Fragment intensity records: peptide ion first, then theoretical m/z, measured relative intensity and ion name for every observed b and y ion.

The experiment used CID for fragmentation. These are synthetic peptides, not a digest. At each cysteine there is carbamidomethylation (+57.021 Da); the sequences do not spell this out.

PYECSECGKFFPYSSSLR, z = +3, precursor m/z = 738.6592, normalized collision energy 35
(261.123, 137) = b2 | (356.685, 12) = y6++ | (375.235, 62) = y3 |
(390.166, 137) = b3 | (405.211, 150) = y7++ | (462.267, 37) = y4 |
(478.745, 125) = y8++ | (549.299, 137) = y5 | (550.197, 125) = b4 |
(556.213, 87) = b9++ | (616.327, 125) = y10++ | (629.747, 175) = b10++ |
(637.229, 87) = b5 | (644.838, 75) = y11++ | (703.281, 237) = b11++ |
(712.362, 150) = y6 | (724.853, 137) = y12++ | (751.808, 50) = b12++ |
(766.271, 62) = b6 | (789.375, 37) = y13++ | (809.415, 937) = y7 |
(833.339, 162) = b13++ | (876.855, 50) = b14++ | (912.906, 387) = y15++ |
(920.371, 162) = b15++ | (926.302, 50) = b7 | (956.484, 250) = y8 |
(963.887, 25) = b16++ | (977.427, 999) = y16++ | (983.323, 25) = b8 |
(1020.429, 50) = b17++ | (1058.959, 275) = y17++ | (1103.552, 137) = y9 |
(1111.418, 87) = b9 | (1231.647, 25) = y10 | (1258.487, 50) = b10 |
(1288.668, 25) = y11 | (1405.555, 62) = b11

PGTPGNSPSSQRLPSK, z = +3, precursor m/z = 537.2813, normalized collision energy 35
(256.129, 89) = b3 | (451.756, 15) = y8++ | (500.283, 45) = y9++ |
(600.383, 45) = y5 | (629.331, 89) = y12++ | (640.323, 15) = b13++ |
(677.857, 999) = y13++ | (728.441, 164) = y6 | (732.365, 30) = b15++ |
(756.892, 194) = y15++

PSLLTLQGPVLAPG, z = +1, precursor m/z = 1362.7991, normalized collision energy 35
(610.356, 10) = y7 | (625.392, 20) = b6 | (738.414, 20) = y8 |
(753.451, 100) = b7 | (810.472, 40) = b8 | (1006.593, 120) = b10 |
(1119.677, 340) = b11 | (1190.714, 999) = b12 | (1287.767, 40) = b13

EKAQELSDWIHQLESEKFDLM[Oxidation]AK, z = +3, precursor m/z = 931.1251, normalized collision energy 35
(293.645, 33) = b5++ | (329.182, 67) = b3 | (365.185, 33) = y3 |
(434.733, 17) = y7++ | (457.241, 33) = b4 | (478.269, 283) = y4 |
(586.283, 50) = b5 | (593.296, 100) = y5 | (607.292, 50) = y10++ |
(663.834, 83) = y11++ | (669.328, 83) = b11++ | (699.367, 50) = b6 |
(727.863, 67) = y12++ | (733.357, 133) = b12++ | (740.365, 233) = y6 |
(786.399, 67) = b7 | (789.899, 100) = b13++ | (796.393, 549) = y13++ |
(852.935, 100) = y14++ | (854.420, 166) = b14++ | (868.460, 283) = y7 |
(897.936, 100) = b15++ | (901.426, 233) = b8 | (945.975, 466) = y15++ |
(962.458, 117) = b16++ | (997.502, 67) = y8 | (1003.488, 283) = y16++ |
(1026.505, 117) = b17++ | (1047.004, 999) = y17++ | (1084.534, 250) = y9 |
(1087.505, 67) = b9 | (1100.039, 33) = b18++ | (1103.546, 716) = y18++ |
(1157.553, 366) = b19++ | (1168.067, 583) = y19++ | (1200.589, 150) = b10 |
(1213.577, 216) = y10 | (1214.095, 250) = b20++ | (1232.097, 200) = y20++ |
(1267.615, 899) = y21++ | (1287.613, 50) = b21++ | (1323.131, 67) = b22++ |
(1326.661, 133) = y11 | (1337.648, 67) = b11 | (1454.720, 67) = y12 |
(1465.707, 17) = b12 | (1591.778, 33) = y13

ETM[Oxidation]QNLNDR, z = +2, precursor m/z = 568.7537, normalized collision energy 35
(175.119, 85) = y1 | (259.140, 21) = y4++ | (290.146, 298) = y2 |
(316.162, 85) = y5++ | (378.133, 42) = b3 | (404.189, 999) = y3 |
(453.709, 298) = y7++ | (504.232, 64) = y8++ | (506.192, 42) = b4 |
(517.273, 446) = y4 | (620.234, 21) = b5 | (631.316, 553) = y5 |
(733.319, 64) = b6 | (759.374, 404) = y6 | (847.361, 42) = b7 |
(906.410, 42) = y7 | (962.388, 42) = b8 | (1007.457, 85) = y8

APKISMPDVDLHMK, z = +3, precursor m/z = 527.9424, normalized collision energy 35
(169.097, 20) = b2 | (264.652, 20) = y4++ | (278.153, 60) = y2 |
(297.192, 30) = b3 | (314.678, 30) = b6++ | (322.165, 30) = y5++ |
(363.204, 20) = b7++ | (371.699, 200) = y6++ | (410.276, 40) = b4 |
(415.212, 70) = y3 | (420.718, 120) = b8++ | (429.213, 20) = y7++ |
(470.252, 80) = b9++ | (477.739, 999) = y8++ | (497.308, 90) = b5 |
(543.260, 40) = y9++ | (584.308, 20) = b11++ | (586.776, 30) = y10++ |
(628.349, 460) = b6 | (643.323, 370) = y5 | (652.837, 80) = b12++ |
(707.365, 150) = y12++ | (718.357, 120) = b13++ | (725.401, 10) = b7 |
(742.392, 140) = y6 | (755.891, 70) = y13++ | (840.428, 150) = b8 |
(857.419, 80) = y7 | (954.471, 140) = y8 | (1054.524, 20) = b10

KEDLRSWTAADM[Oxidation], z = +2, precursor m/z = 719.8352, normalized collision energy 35
(258.145, 20) = b2 | (281.080, 60) = y2 | (352.117, 30) = y3 |
(373.172, 70) = b3 | (423.154, 40) = y4 | (486.256, 20) = b4 |
(508.762, 20) = b8++ | (524.202, 40) = y5 | (544.280, 60) = b9++ |
(579.799, 140) = b10++ | (591.266, 10) = y10++ | (637.312, 999) = b11++ |
(642.357, 110) = b5 | (655.788, 20) = y11++ | (710.281, 190) = y6 |
(797.313, 30) = y7 | (915.468, 90) = b7 | (953.415, 30) = y8 |
(1016.516, 60) = b8 | (1066.499, 120) = y9 | (1087.553, 110) = b9 |
(1158.590, 110) = b10 | (1181.526, 50) = y10 | (1273.617, 60) = b11 |
(1310.568, 60) = y11

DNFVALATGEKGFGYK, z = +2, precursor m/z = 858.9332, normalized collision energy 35
(310.176, 20) = y2 | (367.198, 60) = y3 | (377.146, 230) = b3 |
(443.227, 10) = y8++ | (476.214, 100) = b4 | (514.266, 50) = y4 |
(529.269, 70) = y10++ | (547.251, 150) = b5 | (571.287, 220) = y5 |
(573.793, 20) = b11++ | (585.811, 40) = y11++ | (602.304, 20) = b12++ |
(621.330, 170) = y12++ | (660.335, 90) = b6 | (670.864, 220) = y13++ |
(675.838, 10) = b13++ | (699.382, 230) = y6 | (704.349, 20) = b14++ |
(731.372, 100) = b7 | (744.398, 240) = y14++ | (785.880, 70) = b15++ |
(801.420, 390) = y15++ | (828.425, 160) = y7 | (832.420, 80) = b8 |
(885.446, 539) = y8 | (889.441, 20) = b9 | (986.494, 859) = y9 |
(1018.484, 40) = b10 | (1057.531, 999) = y10 | (1146.579, 20) = b11 |
(1170.615, 559) = y11 | (1203.600, 40) = b12 | (1241.652, 839) = y12 |
(1340.721, 130) = y13 | (1350.669, 70) = b13 | (1407.690, 40) = b14 |
(1570.754, 50) = b15

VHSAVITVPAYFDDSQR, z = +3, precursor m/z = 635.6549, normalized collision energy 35
(390.210, 50) = y3 | (395.204, 130) = b4 | (404.240, 60) = b8++ |
(452.766, 20) = b9++ | (465.701, 40) = y7++ | (488.285, 30) = b10++ |
(505.237, 30) = y4 | (549.746, 999) = y9++ | (569.816, 60) = b11++ |
(599.280, 30) = y10++ | (607.356, 30) = b6 | (620.263, 70) = y5 |
(700.864, 40) = b13++ | (708.404, 50) = b7 | (758.378, 20) = b14++ |
(767.332, 120) = y6 | (807.472, 360) = b8 | (865.923, 20) = b16++ |
(930.395, 50) = y7 | (975.562, 20) = b10 | (1001.432, 20) = y8 |
(1098.485, 160) = y9

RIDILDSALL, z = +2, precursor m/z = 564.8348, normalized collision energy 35
(245.186, 60) = y2 | (403.255, 10) = y4 | (442.745, 160) = b8++ |
(498.303, 30) = b4 | (499.287, 999) = b9++ | (518.282, 10) = y5 |
(611.388, 30) = b5 | (726.414, 20) = b6 | (813.446, 20) = b7 |
(884.484, 340) = b8 | (997.568, 80) = b9

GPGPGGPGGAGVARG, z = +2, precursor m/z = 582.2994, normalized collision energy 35
(212.103, 30) = b3 | (232.140, 30) = y2 | (303.178, 70) = y3 |
(309.156, 20) = b4 | (366.177, 120) = b5 | (371.204, 70) = y9++ |
(399.714, 50) = y10++ | (402.246, 30) = y4 | (423.199, 190) = b6 |
(428.225, 10) = y11++ | (459.267, 160) = y5 | (476.752, 999) = y12++ |
(505.262, 889) = y13++ | (520.251, 140) = b7 | (530.305, 190) = y6 |
(544.783, 180) = b14++ | (553.789, 420) = y14++ | (587.326, 50) = y7 |
(634.294, 30) = b9 | (644.347, 90) = y8 | (705.331, 30) = b10 |
(741.400, 829) = y9 | (762.353, 60) = b11 | (798.422, 260) = y10 |
(855.443, 140) = y11 | (861.421, 40) = b12 | (932.458, 30) = b13 |
(952.496, 90) = y12 | (1009.517, 200) = y13